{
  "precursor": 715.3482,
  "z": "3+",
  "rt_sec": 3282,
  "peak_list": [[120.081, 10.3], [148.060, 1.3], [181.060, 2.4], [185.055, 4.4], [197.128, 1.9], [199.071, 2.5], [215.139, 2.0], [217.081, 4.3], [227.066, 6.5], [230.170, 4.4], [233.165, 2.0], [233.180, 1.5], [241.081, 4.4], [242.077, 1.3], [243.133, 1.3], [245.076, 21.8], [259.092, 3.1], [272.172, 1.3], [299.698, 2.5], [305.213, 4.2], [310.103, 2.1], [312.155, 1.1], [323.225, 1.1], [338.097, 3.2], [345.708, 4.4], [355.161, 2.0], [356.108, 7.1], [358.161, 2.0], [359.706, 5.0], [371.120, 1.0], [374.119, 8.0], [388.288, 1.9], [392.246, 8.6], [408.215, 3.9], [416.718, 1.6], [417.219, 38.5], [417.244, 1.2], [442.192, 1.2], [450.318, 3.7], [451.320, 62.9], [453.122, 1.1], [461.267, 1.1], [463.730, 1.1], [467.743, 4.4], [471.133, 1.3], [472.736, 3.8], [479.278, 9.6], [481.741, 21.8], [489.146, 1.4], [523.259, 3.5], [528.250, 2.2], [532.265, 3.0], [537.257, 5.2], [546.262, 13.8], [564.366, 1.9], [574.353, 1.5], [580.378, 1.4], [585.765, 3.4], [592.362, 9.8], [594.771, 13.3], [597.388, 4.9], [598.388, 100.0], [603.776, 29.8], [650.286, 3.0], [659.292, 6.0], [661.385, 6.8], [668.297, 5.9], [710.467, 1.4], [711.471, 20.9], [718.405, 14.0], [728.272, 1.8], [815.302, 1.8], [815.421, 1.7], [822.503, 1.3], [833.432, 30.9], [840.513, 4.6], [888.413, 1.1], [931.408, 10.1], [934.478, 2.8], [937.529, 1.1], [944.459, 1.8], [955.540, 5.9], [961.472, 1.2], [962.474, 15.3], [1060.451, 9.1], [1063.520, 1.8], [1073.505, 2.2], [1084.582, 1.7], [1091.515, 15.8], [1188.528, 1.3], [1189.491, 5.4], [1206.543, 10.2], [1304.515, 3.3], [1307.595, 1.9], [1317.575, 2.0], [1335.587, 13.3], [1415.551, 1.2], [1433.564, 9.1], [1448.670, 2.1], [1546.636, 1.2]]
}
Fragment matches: y1+ (451.320) | y2+ (598.388) | y2++ (299.698) | y3+ (711.471) | y4+ (840.513) | y5+ (955.540) | y6+ (1084.582) | b1+ (392.246) | b2+ (479.278) | b3+ (592.362) | b6+ (931.408) | b7+ (1060.451) | b8+ (1189.491) | b9+ (1304.515) | b10+ (1433.564) | b11+ (1546.636) | y2-H2O+ (580.378) | y4-H2O+ (822.503) | y5-H2O+ (937.529) | b2-H2O+ (461.267) | b3-H2O+ (574.353) | b4-H3PO4+ (661.385) | b5-H3PO4+ (718.405) | b6-H3PO4+ (833.432) | b7-H3PO4+ (962.474) | b8-H3PO4+ (1091.515) | b9-H3PO4+ (1206.543) | b10-H3PO4+ (1335.587) | b10-H2O+ (1415.551) | b11-H3PO4+ (1448.670) | a3+ (564.366) | internal-EL-CO (215.139) | internal-DE-CO (217.081) | internal-DE-H2O (227.066) | internal-EE-H2O (241.081) | internal-EL (243.133) | internal-DE (245.076) | internal-EE (259.092) | internal-DEE-H2O (356.108) | internal-DEL (358.161) | internal-DEE (374.119) | internal-DEED (489.146) | imm F (120.081) | tag ion (305.213)
Peptide call: [TMTpro]-SSLS[Phospho]GDEEDELFK[TMTpro] (confidence 99%)
Modified residues: a TMTpro tag on the N-terminus, phosphorylation on S4 and a TMTpro tag on K13
Formula: C77[13C]14H145N16[15N]4O36P
Calculated mass: 2143.0219 Da
Matched intensity: 65%
Backbone bonds with an ion: 10 of 12
Order taken from the database: S4-D6

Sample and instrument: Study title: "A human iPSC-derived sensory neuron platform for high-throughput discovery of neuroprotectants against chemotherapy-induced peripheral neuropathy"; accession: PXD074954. Biological source: Homo sapiens. Sample details: run type: fraction series; extract: Fe-NTA phosphopeptide enrichment; fraction: 8. Enzymatic digestion was performed using trypsin. Instrument: Orbitrap Ascend; fragmentation: HCD.